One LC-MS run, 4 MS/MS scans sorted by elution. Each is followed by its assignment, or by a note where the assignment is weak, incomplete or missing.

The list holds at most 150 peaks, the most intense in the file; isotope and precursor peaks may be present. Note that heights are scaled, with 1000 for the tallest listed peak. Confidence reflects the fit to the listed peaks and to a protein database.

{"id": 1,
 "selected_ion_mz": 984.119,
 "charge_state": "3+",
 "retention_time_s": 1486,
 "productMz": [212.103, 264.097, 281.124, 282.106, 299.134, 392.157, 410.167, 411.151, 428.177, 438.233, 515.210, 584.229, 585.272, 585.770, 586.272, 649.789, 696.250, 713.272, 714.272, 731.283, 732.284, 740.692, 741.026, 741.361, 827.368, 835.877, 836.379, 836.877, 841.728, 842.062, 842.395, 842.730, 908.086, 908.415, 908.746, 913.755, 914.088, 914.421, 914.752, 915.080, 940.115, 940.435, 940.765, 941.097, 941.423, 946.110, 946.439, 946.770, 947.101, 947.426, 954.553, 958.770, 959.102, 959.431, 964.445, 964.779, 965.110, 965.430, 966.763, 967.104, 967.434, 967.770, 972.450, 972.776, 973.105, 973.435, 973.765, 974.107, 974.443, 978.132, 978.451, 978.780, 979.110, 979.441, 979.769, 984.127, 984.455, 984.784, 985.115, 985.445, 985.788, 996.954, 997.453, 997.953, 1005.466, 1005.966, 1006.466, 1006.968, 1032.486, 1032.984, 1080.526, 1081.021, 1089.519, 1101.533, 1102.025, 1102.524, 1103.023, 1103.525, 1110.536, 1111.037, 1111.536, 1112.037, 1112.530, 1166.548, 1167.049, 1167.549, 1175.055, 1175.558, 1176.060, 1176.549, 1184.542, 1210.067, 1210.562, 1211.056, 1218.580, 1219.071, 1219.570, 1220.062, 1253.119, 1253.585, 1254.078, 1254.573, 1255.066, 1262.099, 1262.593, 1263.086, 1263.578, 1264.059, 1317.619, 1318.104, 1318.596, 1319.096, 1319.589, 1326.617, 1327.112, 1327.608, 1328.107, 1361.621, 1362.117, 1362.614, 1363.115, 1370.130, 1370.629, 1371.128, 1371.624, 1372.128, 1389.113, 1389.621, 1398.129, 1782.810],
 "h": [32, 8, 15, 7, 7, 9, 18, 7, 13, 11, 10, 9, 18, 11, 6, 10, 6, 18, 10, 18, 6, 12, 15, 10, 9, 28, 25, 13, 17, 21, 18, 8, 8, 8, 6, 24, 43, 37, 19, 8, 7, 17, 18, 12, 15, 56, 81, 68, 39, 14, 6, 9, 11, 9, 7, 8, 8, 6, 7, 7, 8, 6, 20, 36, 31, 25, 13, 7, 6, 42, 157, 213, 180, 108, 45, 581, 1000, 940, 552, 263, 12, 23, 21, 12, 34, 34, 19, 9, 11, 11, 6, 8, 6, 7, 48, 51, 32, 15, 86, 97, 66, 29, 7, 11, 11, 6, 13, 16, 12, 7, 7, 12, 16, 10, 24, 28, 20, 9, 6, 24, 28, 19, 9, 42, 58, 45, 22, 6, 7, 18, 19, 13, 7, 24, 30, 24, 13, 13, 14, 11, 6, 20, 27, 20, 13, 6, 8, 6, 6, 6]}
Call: NPSESSEPIPLESREEYMNGMNRQR [0.90]
PTMs: none
Chemical formula: C120H192N38O45S2
Neutral mass: 2949.335 Da
Residues whose order the peaks leave open: P8-I9, P10-E12, S13-E15, Y17-R25
Annotated peaks: 212.103 is b2, 281.124 is b3-H2O, 282.106 is b3-NH3, 299.134 is b3, 410.167 is b4-H2O, 411.151 is b4-NH3, 428.177 is b4, 515.210 is b5, 584.229 is b6-H2O, 585.272 is y9^2+, 585.770 is y9^2+ isotope, 586.272 is y9^2+ 2nd isotope, 649.789 is y10^2+, 713.272 is b7-H2O, 714.272 is b7-H2O isotope, 731.283 is b7, 732.284 is b7 isotope, 827.368 is y13-NH3^2+, 835.877 is y13^2+, 836.379 is y13^2+ isotope, 836.877 is y13^2+ 2nd isotope, 913.755 is y23^3+, 914.088 is y23^3+ isotope, 914.421 is y23^3+ 2nd isotope, 914.752 is y23^3+ 3rd isotope, 946.110 is y24^3+, 946.439 is y24^3+ isotope, 946.770 is y24^3+ 2nd isotope, 947.101 is y24^3+ 3rd isotope, 978.451 is precursor-NH3^3+, 978.780 is precursor-NH3^3+ isotope, 979.110 is precursor-NH3^3+ 2nd isotope, 979.441 is precursor-NH3^3+ 3rd isotope, 996.954 is y16-NH3^2+, 997.453 is y16-NH3^2+ isotope, 997.953 is y16-NH3^2+ 2nd isotope, 1005.466 is y16^2+, 1005.966 is y16^2+ isotope, 1006.466 is y16^2+ 2nd isotope, 1006.968 is y16^2+ 3rd isotope, 1101.533 is y18-H2O^2+, 1102.025 is y18-NH3^2+, 1102.524 is y18-NH3^2+ isotope, 1103.023 is y18-NH3^2+ 2nd isotope, 1103.525 is y18-NH3^2+ 3rd isotope, 1110.536 is y18^2+, 1111.037 is y18^2+ isotope, 1111.536 is y18^2+ 2nd isotope, 1112.037 is y18^2+ 3rd isotope, 1166.548 is y19-NH3^2+, 1167.049 is y19-NH3^2+ isotope, 1167.549 is y19-NH3^2+ 2nd isotope, 1175.055 is y19^2+, 1175.558 is y19^2+ isotope, 1176.060 is y19^2+ 2nd isotope, 1210.067 is y20-NH3^2+, 1210.562 is y20-NH3^2+ isotope, 1211.056 is y20-NH3^2+ 2nd isotope, 1218.580 is y20^2+, 1219.071 is y20^2+ isotope, 1219.570 is y20^2+ 2nd isotope, 1220.062 is y20^2+ 3rd isotope, 1253.585 is y21-NH3^2+, 1254.078 is y21-NH3^2+ isotope, 1254.573 is y21-NH3^2+ 2nd isotope, 1255.066 is y21-NH3^2+ 3rd isotope, 1262.099 is y21^2+, 1262.593 is y21^2+ isotope, 1263.086 is y21^2+ 2nd isotope, 1263.578 is y21^2+ 3rd isotope, 1318.104 is y22-NH3^2+, 1318.596 is y22-NH3^2+ isotope, 1319.096 is y22-NH3^2+ 2nd isotope, 1319.589 is y22-NH3^2+ 3rd isotope, 1326.617 is y22^2+, 1327.112 is y22^2+ isotope, 1327.608 is y22^2+ 2nd isotope, 1328.107 is y22^2+ 3rd isotope, 1361.621 is y23-NH3^2+, 1362.117 is y23-NH3^2+ isotope, 1362.614 is y23-NH3^2+ 2nd isotope, 1363.115 is y23-NH3^2+ 3rd isotope, 1370.130 is y23^2+, 1370.629 is y23^2+ isotope, 1371.128 is y23^2+ 2nd isotope, 1371.624 is y23^2+ 3rd isotope

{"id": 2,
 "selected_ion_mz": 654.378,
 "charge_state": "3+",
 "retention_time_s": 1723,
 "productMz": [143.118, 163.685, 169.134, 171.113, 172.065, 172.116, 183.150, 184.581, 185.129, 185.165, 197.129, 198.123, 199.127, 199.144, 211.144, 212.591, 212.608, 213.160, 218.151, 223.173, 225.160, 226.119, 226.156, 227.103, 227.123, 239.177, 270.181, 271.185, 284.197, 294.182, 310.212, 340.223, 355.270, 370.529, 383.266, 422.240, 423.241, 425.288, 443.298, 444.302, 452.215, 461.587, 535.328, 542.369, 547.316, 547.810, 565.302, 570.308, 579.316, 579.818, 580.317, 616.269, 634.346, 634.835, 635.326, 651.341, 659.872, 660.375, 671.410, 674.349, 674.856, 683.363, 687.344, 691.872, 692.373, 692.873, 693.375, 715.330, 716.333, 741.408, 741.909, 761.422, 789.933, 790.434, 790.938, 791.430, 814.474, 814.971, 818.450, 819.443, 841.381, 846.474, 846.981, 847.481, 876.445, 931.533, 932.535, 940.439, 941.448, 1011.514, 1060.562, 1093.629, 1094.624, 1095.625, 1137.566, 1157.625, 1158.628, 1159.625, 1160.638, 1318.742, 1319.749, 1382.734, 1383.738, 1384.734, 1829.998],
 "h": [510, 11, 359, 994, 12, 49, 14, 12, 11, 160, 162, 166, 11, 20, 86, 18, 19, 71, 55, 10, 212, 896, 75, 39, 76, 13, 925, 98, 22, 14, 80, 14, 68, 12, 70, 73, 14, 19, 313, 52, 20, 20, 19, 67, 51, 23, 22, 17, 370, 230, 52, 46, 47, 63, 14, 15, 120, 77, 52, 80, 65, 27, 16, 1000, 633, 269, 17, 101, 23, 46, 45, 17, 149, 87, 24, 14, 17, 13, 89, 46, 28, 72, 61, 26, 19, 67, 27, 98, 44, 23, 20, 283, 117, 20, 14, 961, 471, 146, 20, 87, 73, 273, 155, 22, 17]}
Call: AVVLPVPQPEIM[+15.9949]EVPKAK [0.99]
PTMs: oxidation on M12
Chemical formula: C90H153N21O25S
Neutral mass: 1960.112 Da
Residues whose order the peaks leave open: A1-V2, P7-Q8, P9-E10, P15-K16, A17-K18
Annotated peaks: 143.118 is a2, 169.134 is PV-CO internal, 171.113 is b2, 172.116 is b2 isotope, 183.150 is LP-CO internal, 185.165 is VL-CO internal, 197.129 is PV internal, 198.123 is PQ-CO internal, 199.127 is PQ-CO internal isotope, 199.144 is VV internal, 211.144 is LP internal, 213.160 is VL internal, 218.151 is y2, 226.119 is PQ internal, 226.156 is PK internal, 227.103 is PE internal, 227.123 is PQ internal isotope, 270.181 is b3, 271.185 is b3 isotope, 294.182 is PVP internal, 310.212 is VLP internal, 355.270 is a4, 383.266 is b4, 422.240 is PVPQ internal, 423.241 is PVPQ internal isotope, 425.288 is y4-H2O, 443.298 is y4, 444.302 is y4 isotope, 452.215 is PQPE internal, 542.369 is y5, 547.316 is y10-CH4SO^2+, 565.302 is PQPEI internal, 570.308 is y10-H2O^2+, 579.316 is y10^2+, 579.818 is y10^2+ isotope, 580.317 is y10^2+ 2nd isotope, 616.269 is PEIM[+15.9949]E internal, 634.346 is y11-H2O^2+, 634.835 is y11-NH3^2+, 659.872 is y12-CH4SO^2+, 660.375 is y12-CH4SO^2+ isotope, 671.410 is y6, 683.363 is y12-NH3^2+, 691.872 is y12^2+, 692.373 is y12^2+ isotope, 692.873 is y12^2+ 2nd isotope, 693.375 is y12^2+ 3rd isotope, 715.330 is PEIM[+15.9949]EV internal, 716.333 is PEIM[+15.9949]EV internal isotope, 741.408 is y13^2+, 741.909 is y13^2+ isotope, 789.933 is y14^2+, 790.434 is y14^2+ isotope, 790.938 is y14^2+ 2nd isotope, 814.474 is y15-CH4SO^2+, 814.971 is y15-CH4SO^2+ isotope, 818.450 is y7, 846.474 is y15^2+, 846.981 is y15^2+ isotope, 847.481 is y15^2+ 2nd isotope, 931.533 is y8, 932.535 is y8 isotope, 1093.629 is y10-CH4SO, 1094.624 is y10-CH4SO isotope, 1095.625 is y10-CH4SO 2nd isotope, 1157.625 is y10, 1158.628 is y10 isotope, 1159.625 is y10 2nd isotope, 1160.638 is y10 3rd isotope, 1318.742 is y12-CH4SO, 1319.749 is y12-CH4SO isotope, 1382.734 is y12, 1383.738 is y12 isotope, 1384.734 is y12 2nd isotope

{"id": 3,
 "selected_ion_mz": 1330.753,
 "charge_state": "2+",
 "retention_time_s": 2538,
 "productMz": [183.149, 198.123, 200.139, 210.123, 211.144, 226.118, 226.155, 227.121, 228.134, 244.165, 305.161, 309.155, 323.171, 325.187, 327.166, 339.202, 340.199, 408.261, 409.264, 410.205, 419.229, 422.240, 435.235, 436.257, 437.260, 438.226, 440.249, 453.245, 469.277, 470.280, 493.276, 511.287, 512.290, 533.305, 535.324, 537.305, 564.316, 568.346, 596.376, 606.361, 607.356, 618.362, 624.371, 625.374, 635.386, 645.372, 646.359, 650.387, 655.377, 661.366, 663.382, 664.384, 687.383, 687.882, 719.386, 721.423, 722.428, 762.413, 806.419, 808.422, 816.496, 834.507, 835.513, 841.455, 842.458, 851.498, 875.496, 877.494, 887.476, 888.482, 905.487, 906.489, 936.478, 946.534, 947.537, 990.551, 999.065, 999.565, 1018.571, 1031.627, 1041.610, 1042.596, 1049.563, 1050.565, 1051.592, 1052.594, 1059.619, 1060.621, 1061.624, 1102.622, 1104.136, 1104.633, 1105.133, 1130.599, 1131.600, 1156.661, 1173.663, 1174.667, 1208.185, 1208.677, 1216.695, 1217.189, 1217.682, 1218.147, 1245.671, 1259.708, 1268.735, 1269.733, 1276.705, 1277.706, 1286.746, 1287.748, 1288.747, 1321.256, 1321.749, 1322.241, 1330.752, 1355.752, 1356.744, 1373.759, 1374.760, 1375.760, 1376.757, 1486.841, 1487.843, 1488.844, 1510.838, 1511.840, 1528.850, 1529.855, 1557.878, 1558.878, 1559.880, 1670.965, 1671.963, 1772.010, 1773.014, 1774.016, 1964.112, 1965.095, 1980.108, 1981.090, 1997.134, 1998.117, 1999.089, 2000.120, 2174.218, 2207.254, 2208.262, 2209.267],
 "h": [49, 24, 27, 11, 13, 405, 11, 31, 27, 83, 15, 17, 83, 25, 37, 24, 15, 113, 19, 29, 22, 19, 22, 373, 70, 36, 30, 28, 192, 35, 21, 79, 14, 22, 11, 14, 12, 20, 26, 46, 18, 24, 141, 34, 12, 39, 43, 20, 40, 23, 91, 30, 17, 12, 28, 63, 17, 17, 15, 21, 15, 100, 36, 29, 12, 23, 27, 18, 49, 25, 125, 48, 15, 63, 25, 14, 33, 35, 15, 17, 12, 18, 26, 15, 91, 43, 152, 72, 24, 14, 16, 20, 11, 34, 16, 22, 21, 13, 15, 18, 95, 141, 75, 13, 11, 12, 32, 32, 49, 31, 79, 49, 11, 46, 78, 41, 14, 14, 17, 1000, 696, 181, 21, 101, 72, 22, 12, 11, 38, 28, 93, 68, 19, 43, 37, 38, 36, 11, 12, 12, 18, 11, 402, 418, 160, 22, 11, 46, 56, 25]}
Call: QVPQPIPQTLALPPQPLWSVPQPK at M+1 [0.90]
PTMs: none
Chemical formula: C126H199N31O32
Neutral mass: 2659.491 Da (M+1 peak)
Residues whose order the peaks leave open: Q1-V2, P5-I6, P7-Q8, P14-Q15, P16-L17, P21-Q22, P23-K24
Annotated peaks: 183.149 is PI-CO internal, 198.123 is PQ-CO internal, 200.139 is a2, 210.123 is b2-H2O, 211.144 is PI internal, 226.118 is PQ internal, 226.155 is y2-H2O, 227.121 is PQ internal isotope, 228.134 is b2, 244.165 is y2, 309.155 is PQT-H2O internal, 323.171 is PQP internal, 325.187 is b3, 327.166 is PQT internal, 339.202 is QPI internal, 422.240 is VPQP internal, 435.235 is b4-H2O, 436.257 is PQPI internal, 437.260 is PQPI internal isotope, 440.249 is IPQT internal, 453.245 is b4, 469.277 is y4, 470.280 is y4 isotope, 511.287 is PQTLA internal, 512.290 is PQTLA internal isotope, 533.305 is PQPIP internal, 537.305 is PIPQT internal, 568.346 is y5, 624.371 is PQTLAL internal, 625.374 is PQTLAL internal isotope, 635.386 is a6, 645.372 is b6-H2O, 646.359 is b6-NH3, 650.387 is PIPQTL internal, 655.377 is y6, 661.366 is PQPIPQ internal, 663.382 is b6, 664.384 is b6 isotope, 687.383 is y12^2+, 687.882 is y12^2+ isotope, 719.386 is PPQPLW internal, 841.455 is y7, 842.458 is y7 isotope, 990.551 is y18-NH3^2+, 999.065 is y18^2+, 999.565 is y18^2+ isotope, 1051.592 is y9, 1052.594 is y9 isotope, 1102.622 is b10, 1104.136 is y20^2+, 1104.633 is y20^2+ isotope, 1105.133 is y20^2+ 2nd isotope, 1173.663 is b11, 1174.667 is b11 isotope, 1208.185 is y22-NH3^2+, 1208.677 is y22-NH3^2+ isotope, 1216.695 is y22^2+, 1217.189 is y22^2+ isotope, 1217.682 is y22^2+ 2nd isotope, 1268.735 is b12-H2O, 1269.733 is b12-H2O isotope, 1276.705 is y11, 1277.706 is y11 isotope, 1286.746 is b12, 1287.748 is b12 isotope, 1288.747 is b12 2nd isotope, 1321.256 is precursor-H2O^2+, 1321.749 is precursor-H2O^2+ isotope, 1322.241 is precursor-H2O^2+ 2nd isotope, 1355.752 is y12-H2O, 1373.759 is y12, 1374.760 is y12 isotope, 1375.760 is y12 2nd isotope, 1376.757 is y12 3rd isotope, 1486.841 is y13, 1487.843 is y13 isotope, 1488.844 is y13 2nd isotope, 1557.878 is y14, 1558.878 is y14 isotope, 1559.880 is y14 2nd isotope, 1670.965 is y15, 1671.963 is y15 isotope, 1772.010 is y16, 1773.014 is y16 isotope, 1774.016 is y16 2nd isotope, 1980.108 is y18-NH3, 1997.134 is y18, 2207.254 is y20, 2208.262 is y20 isotope, 2209.267 is y20 2nd isotope

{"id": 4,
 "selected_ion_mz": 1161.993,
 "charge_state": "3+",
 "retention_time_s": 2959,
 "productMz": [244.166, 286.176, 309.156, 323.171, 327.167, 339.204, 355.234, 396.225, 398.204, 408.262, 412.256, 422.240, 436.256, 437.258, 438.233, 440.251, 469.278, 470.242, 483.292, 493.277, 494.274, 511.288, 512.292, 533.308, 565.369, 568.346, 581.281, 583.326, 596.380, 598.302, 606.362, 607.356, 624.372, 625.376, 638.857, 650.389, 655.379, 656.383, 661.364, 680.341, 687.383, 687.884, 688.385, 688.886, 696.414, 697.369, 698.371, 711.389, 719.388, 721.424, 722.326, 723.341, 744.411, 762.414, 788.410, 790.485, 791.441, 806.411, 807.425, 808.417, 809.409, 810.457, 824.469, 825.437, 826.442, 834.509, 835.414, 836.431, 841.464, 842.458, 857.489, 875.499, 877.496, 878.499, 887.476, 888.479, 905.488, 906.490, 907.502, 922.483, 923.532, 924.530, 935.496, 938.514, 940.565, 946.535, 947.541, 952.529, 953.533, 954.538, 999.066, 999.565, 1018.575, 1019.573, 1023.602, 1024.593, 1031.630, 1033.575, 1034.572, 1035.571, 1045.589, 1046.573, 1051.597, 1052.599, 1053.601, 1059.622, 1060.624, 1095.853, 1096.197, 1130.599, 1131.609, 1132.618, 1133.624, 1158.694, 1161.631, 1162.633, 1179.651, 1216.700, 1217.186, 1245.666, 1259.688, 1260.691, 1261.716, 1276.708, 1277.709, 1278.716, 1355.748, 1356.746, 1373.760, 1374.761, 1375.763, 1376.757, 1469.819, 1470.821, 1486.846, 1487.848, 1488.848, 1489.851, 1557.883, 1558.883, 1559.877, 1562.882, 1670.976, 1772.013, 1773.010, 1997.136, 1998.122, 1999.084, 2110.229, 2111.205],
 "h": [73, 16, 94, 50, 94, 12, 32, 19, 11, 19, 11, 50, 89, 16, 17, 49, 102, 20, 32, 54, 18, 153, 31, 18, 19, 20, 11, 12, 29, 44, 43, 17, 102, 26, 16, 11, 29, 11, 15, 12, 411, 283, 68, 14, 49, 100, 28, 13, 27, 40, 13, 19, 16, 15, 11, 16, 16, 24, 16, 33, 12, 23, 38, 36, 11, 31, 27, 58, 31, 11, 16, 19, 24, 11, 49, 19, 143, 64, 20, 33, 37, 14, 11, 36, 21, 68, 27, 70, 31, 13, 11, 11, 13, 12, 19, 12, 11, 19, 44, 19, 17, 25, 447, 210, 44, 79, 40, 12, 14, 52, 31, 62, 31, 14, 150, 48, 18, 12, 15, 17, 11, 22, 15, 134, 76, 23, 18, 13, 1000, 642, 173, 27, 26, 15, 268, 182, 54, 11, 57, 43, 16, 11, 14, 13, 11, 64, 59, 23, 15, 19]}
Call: LLQPLMQQVPQPIPQTLALPPQPLWSVPQPK at M+1 [0.75] / LLQPLMQQVPQ[+0.9840]PIPQTLALPPQPLWSVPQPK [0.10]
Neutral mass: 3482.957 Da (M+1 peak)
Annotated peaks, taking the likeliest candidate: 244.166 is y2, 286.176 is TLA internal, 309.156 is PQT-H2O internal, 323.171 is PQP internal, 327.167 is PQT internal, 339.204 is LQP internal, 355.234 is b3, 422.240 is VPQP internal, 436.256 is PQPI internal, 437.258 is PQPI internal isotope, 440.251 is IPQT internal, 469.278 is y4, 470.242 is QPLM internal, 511.288 is PQTLA internal, 512.292 is PQTLA internal isotope, 533.308 is PQPIP internal, 565.369 is b5, 568.346 is y5, 583.326 is PLWSV internal, 598.302 is PLMQQ internal, 624.372 is PQTLAL internal, 625.376 is PQTLAL internal isotope, 638.857 is y11^2+, 650.389 is PIPQTL internal, 655.379 is y6, 656.383 is y6 isotope, 661.364 is PQPIPQ internal, 687.383 is y12^2+, 687.884 is y12^2+ isotope, 688.385 is y12^2+ 2nd isotope, 688.886 is y12^2+ 3rd isotope, 696.414 is b6, 697.369 is PLMQQV internal, 698.371 is PLMQQV internal isotope, 719.388 is PPQPLW internal, 824.469 is b7, 841.464 is y7, 877.496 is y16-H2O^2+, 924.530 is a8, 935.496 is b8-NH3, 952.529 is b8, 953.533 is b8 isotope, 954.538 is b8 2nd isotope, 999.066 is y18^2+, 999.565 is y18^2+ isotope, 1023.602 is a9, 1034.572 is b9-NH3, 1035.571 is b9-NH3 isotope, 1051.597 is b9, 1052.599 is b9 isotope, 1053.601 is b9 2nd isotope, 1179.651 is y10, 1216.700 is y22^2+, 1259.688 is b11-NH3, 1260.691 is b11-NH3 isotope, 1276.708 is b11, 1277.709 is b11 isotope, 1278.716 is b11 2nd isotope, 1355.748 is b12-H2O, 1356.746 is b12-H2O isotope, 1373.760 is b12, 1374.761 is b12 isotope, 1375.763 is b12 2nd isotope, 1376.757 is b12 3rd isotope, 1469.819 is b13-NH3, 1470.821 is b13-NH3 isotope, 1486.846 is b13, 1487.848 is b13 isotope, 1488.848 is b13 2nd isotope, 1489.851 is b13 3rd isotope, 1557.883 is y14, 1558.883 is y14 isotope, 1559.877 is y14 2nd isotope, 1670.976 is y15, 1772.013 is y16, 1773.010 is y16 isotope, 1997.136 is b18, 2110.229 is b19

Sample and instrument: The specimen is from Homo sapiens. Breast milk peptide extracts analysed by HPLC-high resolution MS/MS on a Q Exactive instrument; peptides matched to bovine milk proteins. Experimental condition: material: breast milk. Acquired with HCD fragmentation.